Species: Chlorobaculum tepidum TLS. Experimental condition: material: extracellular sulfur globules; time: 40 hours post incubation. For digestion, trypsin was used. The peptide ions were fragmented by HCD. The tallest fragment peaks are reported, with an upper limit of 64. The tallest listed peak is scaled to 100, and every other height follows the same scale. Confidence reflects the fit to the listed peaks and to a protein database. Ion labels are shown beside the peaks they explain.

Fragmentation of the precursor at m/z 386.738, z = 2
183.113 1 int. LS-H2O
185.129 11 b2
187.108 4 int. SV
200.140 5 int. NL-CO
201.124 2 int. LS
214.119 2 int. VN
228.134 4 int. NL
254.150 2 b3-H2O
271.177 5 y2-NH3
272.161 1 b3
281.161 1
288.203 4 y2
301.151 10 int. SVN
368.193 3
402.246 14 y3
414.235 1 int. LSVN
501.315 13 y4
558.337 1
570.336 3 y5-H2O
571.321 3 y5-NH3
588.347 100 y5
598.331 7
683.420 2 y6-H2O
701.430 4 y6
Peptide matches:
* ALSVNLR - 99%
Calculated monoisotopic mass: 771.4603 Da; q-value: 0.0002; Protein's organism: Chlorobaculum tepidum; Observed mass: 771.461 Da